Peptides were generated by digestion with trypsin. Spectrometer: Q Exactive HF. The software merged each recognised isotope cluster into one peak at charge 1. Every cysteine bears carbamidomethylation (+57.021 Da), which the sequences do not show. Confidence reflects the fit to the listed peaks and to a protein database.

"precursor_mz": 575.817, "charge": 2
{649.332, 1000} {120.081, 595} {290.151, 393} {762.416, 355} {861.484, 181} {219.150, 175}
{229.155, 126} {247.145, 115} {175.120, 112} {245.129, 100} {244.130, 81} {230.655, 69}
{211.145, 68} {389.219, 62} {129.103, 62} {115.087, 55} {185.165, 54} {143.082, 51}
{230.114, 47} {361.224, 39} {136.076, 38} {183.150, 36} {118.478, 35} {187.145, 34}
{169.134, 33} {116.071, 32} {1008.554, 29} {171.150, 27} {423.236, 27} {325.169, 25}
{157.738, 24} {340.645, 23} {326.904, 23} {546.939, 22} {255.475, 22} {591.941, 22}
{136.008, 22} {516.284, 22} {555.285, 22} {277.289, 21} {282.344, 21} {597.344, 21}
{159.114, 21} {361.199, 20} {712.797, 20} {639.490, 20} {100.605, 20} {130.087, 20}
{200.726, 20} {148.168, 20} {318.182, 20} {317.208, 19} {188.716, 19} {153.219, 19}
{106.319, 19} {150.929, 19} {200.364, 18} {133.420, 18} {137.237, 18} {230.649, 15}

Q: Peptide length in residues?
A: Its length is 10 residues.

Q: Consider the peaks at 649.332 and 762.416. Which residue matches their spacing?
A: Gap 113.084: leucine or isoleucine (L/I), residue mass 113.084.

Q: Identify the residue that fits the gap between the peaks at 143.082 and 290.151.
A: Gap of 147.069 observed, consistent with residue mass 147.068 for phenylalanine (F).

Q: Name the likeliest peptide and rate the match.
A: AAFVLPEFTR
Match probability: 99%

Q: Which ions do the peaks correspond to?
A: a2 115.087; imm F 120.081; b2 143.082; y1 175.120; internal LP-CO 183.150; internal LP 211.145; internal FV-CO 219.150; internal FV 247.145; b3 290.151; internal AFV 318.182; y5^2 325.169; a4 361.224; b4 389.219; y3 423.236; y5 649.332; y6 762.416; y7 861.484; y8 1008.554

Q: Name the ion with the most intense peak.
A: At m/z 649.332 the ion is y5, which denotes the last 5 residues (PEFTR), charge 1+.